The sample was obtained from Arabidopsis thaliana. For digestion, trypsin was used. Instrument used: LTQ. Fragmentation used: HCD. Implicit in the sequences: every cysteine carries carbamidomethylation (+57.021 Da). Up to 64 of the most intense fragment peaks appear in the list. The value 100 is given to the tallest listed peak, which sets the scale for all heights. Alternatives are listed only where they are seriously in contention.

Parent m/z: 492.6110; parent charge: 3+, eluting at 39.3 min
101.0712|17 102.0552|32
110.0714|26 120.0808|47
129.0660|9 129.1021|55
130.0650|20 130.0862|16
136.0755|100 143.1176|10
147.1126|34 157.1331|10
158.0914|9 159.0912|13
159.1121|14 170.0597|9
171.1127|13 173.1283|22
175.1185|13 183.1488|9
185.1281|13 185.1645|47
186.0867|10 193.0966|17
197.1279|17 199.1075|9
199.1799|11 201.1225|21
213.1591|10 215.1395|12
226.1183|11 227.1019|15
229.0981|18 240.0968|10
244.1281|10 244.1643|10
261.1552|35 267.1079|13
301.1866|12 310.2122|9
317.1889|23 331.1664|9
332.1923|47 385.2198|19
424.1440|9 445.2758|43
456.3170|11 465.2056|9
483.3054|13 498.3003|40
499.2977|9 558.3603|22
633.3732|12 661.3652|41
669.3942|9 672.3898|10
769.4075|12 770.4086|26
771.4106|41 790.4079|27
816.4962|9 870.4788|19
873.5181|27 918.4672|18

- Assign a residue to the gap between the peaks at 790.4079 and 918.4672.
  The interval measures 128.0593 and matches glutamine (Q), residue mass 128.0586.

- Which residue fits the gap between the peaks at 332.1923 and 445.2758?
  The interval measures 113.0835 and matches leucine or isoleucine (L/I), residue mass 113.0841.

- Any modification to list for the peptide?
  No, nothing to report.

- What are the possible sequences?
  IRDLYEQLIANK
Confidence in the match: 99%

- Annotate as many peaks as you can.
  136.0755 immonium Y, 129.1021 y1-H2O, 332.1923 y3, 445.2758 y4, 661.3652 b5, 498.3003 b4, 261.1552 y2, 147.1126 y1, 102.0552 immonium E, 790.4079 b6, 558.3603 y5, 385.2198 b3, 918.4672 b7, 101.0712 immonium Q, 130.0862 y1-NH3, 633.3732 a5, 244.1281 y2-NH3, 669.3942 y6-NH3

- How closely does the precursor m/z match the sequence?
  Referenced to the computed m/z of 492.6121, the error is -2.2 ppm.

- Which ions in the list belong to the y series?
  y1, y2, y3, y4 and y5.

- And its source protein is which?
  Phosphoribulokinase, chloroplastic (At1g32060, P25697), residues 375 to 386.